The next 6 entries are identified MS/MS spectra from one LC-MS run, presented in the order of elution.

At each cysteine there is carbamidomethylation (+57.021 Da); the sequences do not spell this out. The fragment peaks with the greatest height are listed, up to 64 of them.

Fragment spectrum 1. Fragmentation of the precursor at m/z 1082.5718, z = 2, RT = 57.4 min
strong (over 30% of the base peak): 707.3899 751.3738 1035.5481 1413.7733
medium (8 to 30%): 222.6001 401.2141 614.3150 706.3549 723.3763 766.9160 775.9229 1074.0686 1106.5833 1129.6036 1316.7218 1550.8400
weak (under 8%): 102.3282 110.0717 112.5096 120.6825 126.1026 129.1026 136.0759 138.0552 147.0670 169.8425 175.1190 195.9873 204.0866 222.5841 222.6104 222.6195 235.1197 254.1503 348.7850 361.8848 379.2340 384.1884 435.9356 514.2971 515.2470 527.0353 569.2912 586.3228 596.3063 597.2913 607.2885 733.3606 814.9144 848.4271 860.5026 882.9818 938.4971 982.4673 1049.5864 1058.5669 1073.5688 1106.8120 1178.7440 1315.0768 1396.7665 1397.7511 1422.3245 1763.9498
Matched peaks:
110.0717	immonium H
175.1190	y1
235.1197	internal HP
254.1503	b3-H2O
379.2340	internal PPIA
384.1884	y3-NH3
401.2141	y3
514.2971	y4
515.2470	b5
586.3228	a6
596.3063	b6-H2O
597.2913	b6-NH3
614.3150	b6
707.3899	y13(2+)
723.3763	a7
733.3606	b7-H2O
751.3738	b7
766.9160	y14-H2O(2+)
775.9229	y14(2+)
848.4271	b8
938.4971	y8
1035.5481	y9
1058.5669	b10
1073.5688	prec-H2O(2+)
1074.0686	prec-NH3(2+)
1106.5833	y10
1129.6036	b11
1316.7218	y12
1413.7733	y13
1550.8400	y14
1763.9498	b17
Best hit: ASLENVHPPIAPPPTEIPER
Reliability: confident, 99%
Modifications: none; Protein's organism: Homo sapiens

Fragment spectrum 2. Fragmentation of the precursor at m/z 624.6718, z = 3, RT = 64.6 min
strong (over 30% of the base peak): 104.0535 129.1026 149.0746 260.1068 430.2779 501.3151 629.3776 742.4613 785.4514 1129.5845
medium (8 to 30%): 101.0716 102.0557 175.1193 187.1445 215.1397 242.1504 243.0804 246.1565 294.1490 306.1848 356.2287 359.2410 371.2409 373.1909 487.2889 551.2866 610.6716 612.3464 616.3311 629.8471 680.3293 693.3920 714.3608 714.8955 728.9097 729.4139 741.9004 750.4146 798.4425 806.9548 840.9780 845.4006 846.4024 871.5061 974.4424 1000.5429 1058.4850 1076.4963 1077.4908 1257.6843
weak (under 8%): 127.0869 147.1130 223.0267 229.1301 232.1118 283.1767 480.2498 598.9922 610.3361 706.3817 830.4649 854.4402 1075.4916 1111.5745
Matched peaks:
101.0716	immonium Q
102.0557	immonium E
104.0535	immonium M
175.1193	y1
229.1301	y2-NH3
232.1118	a2
242.1504	internal QL
243.0804	b2-NH3
246.1565	y2
260.1068	b2
356.2287	internal LAK(carb)
359.2410	y3
371.2409	internal AK(carb)K
373.1909	b3
430.2779	y4
501.3151	y5
612.3464	y6-NH3
629.3776	y6
706.3817	y12-NH3(2+)
714.8955	y12(2+)
741.9004	y13-NH3(2+)
742.4613	y7
750.4146	y13(2+)
798.4425	y14-NH3(2+)
806.9548	y14(2+)
871.5061	y8
1000.5429	y9
1111.5745	y10-H2O
1129.5845	y10
1257.6843	y11
Best hit: MQLAK(carb)KEEELQAALAR
Reliability: probable, 85%
Other candidates: MQLAKK(carb)EEELQAALAR (unlikely, 10%)
Modifications: carbamylation on K5

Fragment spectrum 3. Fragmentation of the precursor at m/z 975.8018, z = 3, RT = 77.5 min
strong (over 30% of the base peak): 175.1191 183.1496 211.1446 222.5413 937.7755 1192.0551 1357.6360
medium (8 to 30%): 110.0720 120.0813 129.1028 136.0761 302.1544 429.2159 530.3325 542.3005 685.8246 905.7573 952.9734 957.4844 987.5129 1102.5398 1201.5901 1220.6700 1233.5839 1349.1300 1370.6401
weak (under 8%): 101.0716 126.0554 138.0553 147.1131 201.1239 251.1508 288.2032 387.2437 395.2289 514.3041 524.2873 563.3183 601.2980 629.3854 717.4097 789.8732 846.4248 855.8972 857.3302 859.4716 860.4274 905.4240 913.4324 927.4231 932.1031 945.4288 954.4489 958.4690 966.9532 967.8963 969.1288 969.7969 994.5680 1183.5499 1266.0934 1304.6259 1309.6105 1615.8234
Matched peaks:
101.0716	immonium Q
110.0720	immonium H
120.0813	immonium F
175.1191	y1
183.1496	a2
211.1446	b2
288.2032	y2
395.2289	b4
429.2159	internal PPSF
514.3041	a5
524.2873	b5-H2O
530.3325	y4
542.3005	b5
685.8246	y11(2+)
846.4248	b15(2+)
905.4240	y23(3+)
905.7573	y23(3+) isotope
927.4231	y15-H2O(2+)
937.7755	y24(3+)
969.7969	prec-NH3(3+)
987.5129	y8
1102.5398	y9
1183.5499	y20-NH3(2+)
1192.0551	y20(2+)
1233.5839	y10
1349.1300	y23-NH3(2+)
1357.6360	y23(2+)
1370.6401	y11
Best hit: LPPSFPGNKDELMQHMDEVNDELIR via the M+1 peak
Reliability: probable, 90%
Modifications: none; Protein's organism: Homo sapiens

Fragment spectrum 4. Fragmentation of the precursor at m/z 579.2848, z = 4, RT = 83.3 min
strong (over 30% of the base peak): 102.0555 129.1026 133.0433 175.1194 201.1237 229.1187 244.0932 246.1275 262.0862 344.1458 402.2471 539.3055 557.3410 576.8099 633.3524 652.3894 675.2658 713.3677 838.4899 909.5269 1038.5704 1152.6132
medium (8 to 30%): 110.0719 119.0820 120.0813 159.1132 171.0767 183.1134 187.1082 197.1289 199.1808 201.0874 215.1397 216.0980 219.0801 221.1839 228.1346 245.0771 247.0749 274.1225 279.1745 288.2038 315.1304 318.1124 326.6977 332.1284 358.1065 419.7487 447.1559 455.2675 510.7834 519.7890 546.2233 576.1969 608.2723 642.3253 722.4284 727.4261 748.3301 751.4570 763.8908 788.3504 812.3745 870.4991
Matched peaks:
102.0555	immonium E
110.0719	immonium H
133.0433	immonium C(cam)
159.1132	internal SV-CO
175.1194	y1
187.1082	internal SV
197.1289	internal LT-H2O
201.0874	internal AE
201.1237	a2
215.1397	internal LT
216.0980	internal NE-CO
219.0801	internal DM-CO
228.1346	internal LN
229.1187	b2
244.0932	internal NE
245.0771	internal ED
246.1275	internal CL-CO
247.0749	internal DM
262.0862	internal TC
274.1225	internal CL
288.2038	y2
315.1304	internal NEA
318.1124	internal DMA
326.6977	y5(2+)
332.1284	internal MAE
344.1458	b3
402.2471	y3
419.7487	y7(2+)
447.1559	internal EDMA
455.2675	y8(2+)
510.7834	y9-H2O(2+)
519.7890	y9(2+)
539.3055	y4
546.2233	b5
576.8099	y10(2+)
633.3524	y11(2+)
652.3894	y5
675.2658	b6
713.3677	y12(2+)
751.4570	y6
763.8908	y13(2+)
788.3504	b7
838.4899	y7
909.5269	y8
1038.5704	y9
1152.6132	y10
Best hit: VEDMAELTCLNEASVLHNLR
Reliability: confident, 99%
Modifications: only the fixed ones; Protein's organism: Homo sapiens

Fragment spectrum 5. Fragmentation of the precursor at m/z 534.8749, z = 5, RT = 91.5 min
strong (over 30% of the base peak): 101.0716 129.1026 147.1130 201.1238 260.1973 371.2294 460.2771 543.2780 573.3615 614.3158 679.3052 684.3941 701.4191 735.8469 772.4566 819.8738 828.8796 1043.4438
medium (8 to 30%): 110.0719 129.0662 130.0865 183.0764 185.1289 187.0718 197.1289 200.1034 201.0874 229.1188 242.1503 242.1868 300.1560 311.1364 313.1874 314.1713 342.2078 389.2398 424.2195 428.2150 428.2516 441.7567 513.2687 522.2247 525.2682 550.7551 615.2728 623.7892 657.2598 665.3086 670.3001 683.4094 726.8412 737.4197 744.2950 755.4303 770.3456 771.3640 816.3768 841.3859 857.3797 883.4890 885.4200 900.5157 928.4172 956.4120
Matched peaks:
101.0716	immonium Q
110.0719	immonium H
129.1026	y1-H2O
130.0865	y1-NH3
147.1130	y1
183.0764	internal AE-H2O
185.1289	internal IA
187.0718	internal EG
200.1034	internal QA
201.0874	internal AE
201.1238	internal DL-CO
229.1188	internal DL
242.1503	internal QI
242.1868	b2
260.1973	y2
300.1560	internal LEG
313.1874	internal QIA
314.1713	internal IAE
342.2078	y6-H2O(2+)
371.2294	b3
389.2398	y3
428.2150	internal QIAD
428.2516	b4
441.7567	y8-H2O(2+)
460.2771	y4
525.2682	b5-H2O
543.2780	b5
550.7551	b10(2+)
573.3615	y5
614.3158	b6
615.2728	b11(2+)
670.3001	b12-H2O(2+)
679.3052	b12(2+)
683.4094	y6-H2O
684.3941	y6-NH3
701.4191	y6
726.8412	b13-H2O(2+)
735.8469	b13(2+)
755.4303	y7-NH3
771.3640	b14(2+)
772.4566	y7
816.3768	b8
819.8738	b15-H2O(2+)
828.8796	b15(2+)
883.4890	y8-NH3
885.4200	b16(2+)
900.5157	y8
Best hit: KLEGDASDFHEQIADLQAQIAELK via the M+1 peak
Reliability: probable, 90%
Modifications: none; Protein's organism: Homo sapiens

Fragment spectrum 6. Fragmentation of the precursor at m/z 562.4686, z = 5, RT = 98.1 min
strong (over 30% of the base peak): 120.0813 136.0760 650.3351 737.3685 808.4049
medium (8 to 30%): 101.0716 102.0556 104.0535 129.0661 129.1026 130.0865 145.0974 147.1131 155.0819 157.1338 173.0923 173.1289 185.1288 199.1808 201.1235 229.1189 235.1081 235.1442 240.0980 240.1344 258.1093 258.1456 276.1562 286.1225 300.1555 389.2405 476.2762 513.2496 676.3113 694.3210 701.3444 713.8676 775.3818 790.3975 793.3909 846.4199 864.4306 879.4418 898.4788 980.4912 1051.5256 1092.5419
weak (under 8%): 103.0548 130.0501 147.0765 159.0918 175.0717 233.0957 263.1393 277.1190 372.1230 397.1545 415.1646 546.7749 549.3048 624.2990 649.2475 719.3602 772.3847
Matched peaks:
101.0716	immonium Q
102.0556	a1
104.0535	immonium M
120.0813	immonium F
129.1026	y1-H2O
130.0865	y1-NH3
136.0760	immonium Y
145.0974	internal AT-CO
147.0765	internal SS-CO
147.1131	y1
155.0819	internal AT-H2O
157.1338	internal AL-CO
173.0923	internal AT
173.1289	internal SL-CO
175.0717	internal SS
185.1288	internal AL
201.1235	internal SL
229.1189	internal LD
235.1442	internal YV-CO
240.0980	internal EQ-H2O
240.1344	b2-H2O
258.1093	internal EQ
258.1456	b2
263.1393	internal YV
276.1562	y2
277.1190	internal FE
300.1555	internal ALD
389.2405	y3
476.2762	y4
513.2496	b4-H2O
546.7749	b9(2+)
650.3351	y6
676.3113	b5-H2O
694.3210	b5
719.3602	y7-H2O
737.3685	y7
775.3818	b6-H2O
790.3975	y8-H2O
793.3909	b6
808.4049	y8
846.4199	b7-H2O
864.4306	b7
879.4418	y9
980.4912	y10
1051.5256	y11
1092.5419	b9
Best hit: EKLCYVALDFEQEMATAASSSSLEK via the M+1 peak
Reliability: probable, 90%
Modifications: only the fixed ones

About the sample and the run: Species sampled: Homo sapiens. Sample details: material: kidney tissue; method: LC-MS/MS, Q Exactive HF. Peptides were generated by digestion with trypsin. Peptides were fragmented with HCD.